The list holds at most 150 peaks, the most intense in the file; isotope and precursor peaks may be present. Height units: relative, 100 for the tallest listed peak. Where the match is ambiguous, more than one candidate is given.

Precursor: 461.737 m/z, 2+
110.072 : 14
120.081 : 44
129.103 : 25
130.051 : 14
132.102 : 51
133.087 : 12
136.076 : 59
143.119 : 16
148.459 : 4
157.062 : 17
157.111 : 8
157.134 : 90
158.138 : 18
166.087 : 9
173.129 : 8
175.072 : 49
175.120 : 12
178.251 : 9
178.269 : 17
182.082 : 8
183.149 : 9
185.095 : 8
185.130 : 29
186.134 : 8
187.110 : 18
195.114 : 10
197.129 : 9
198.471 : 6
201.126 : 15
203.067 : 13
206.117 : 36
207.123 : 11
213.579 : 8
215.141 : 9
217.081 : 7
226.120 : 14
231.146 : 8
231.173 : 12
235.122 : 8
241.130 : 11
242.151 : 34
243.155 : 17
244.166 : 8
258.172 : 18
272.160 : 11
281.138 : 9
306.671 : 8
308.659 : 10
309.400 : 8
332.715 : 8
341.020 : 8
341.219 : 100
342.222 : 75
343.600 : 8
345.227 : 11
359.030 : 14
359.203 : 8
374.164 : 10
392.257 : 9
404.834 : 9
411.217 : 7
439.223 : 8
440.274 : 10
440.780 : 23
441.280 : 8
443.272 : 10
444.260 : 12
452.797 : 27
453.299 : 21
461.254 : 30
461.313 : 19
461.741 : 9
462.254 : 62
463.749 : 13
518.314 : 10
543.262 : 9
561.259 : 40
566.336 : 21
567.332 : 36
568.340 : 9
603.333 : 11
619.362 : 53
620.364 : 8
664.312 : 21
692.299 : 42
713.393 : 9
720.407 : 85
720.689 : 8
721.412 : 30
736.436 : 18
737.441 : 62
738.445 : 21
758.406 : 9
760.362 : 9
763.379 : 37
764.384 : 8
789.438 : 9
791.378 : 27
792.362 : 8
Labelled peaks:
132.102 y1 +L
231.173 y2 +V
518.314 y4 +RM
619.362 y5 +T
720.407 y6 +T
203.067 b2 +DS
561.259 b5 +TTR
281.138 b5^2+
692.299 b6 +M
791.378 b7 +V
789.438 y7-18
543.262 b5-18
175.072 a2
664.312 a6
763.379 a7
461.741 precursor^2+
359.203 internal TTR
620.364 y5 13C
721.412 y6 13C
764.384 a7 13C
Sequences that fit:
#1 DSTTRMVL: 0.99
PTMs: none
Formula: C37H67N11O14S
Monoisotopic mass: 921.4590 Da
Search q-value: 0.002
Species: Homo sapiens
Precursor neutral mass: 921.459 Da
Stretches of unproven order: D1-S2

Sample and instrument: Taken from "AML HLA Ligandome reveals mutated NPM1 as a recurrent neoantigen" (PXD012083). The sample was obtained from Homo sapiens. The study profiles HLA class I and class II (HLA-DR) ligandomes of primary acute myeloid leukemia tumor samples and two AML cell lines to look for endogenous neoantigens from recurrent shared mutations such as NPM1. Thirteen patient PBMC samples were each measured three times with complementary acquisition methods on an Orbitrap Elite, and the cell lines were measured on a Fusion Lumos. The sample: clinical group: acute myeloid leukemia; extract: HLA-bound peptides (immunoprecipitation). The samples were not digested with a protease. Which fragmentation method? HCD.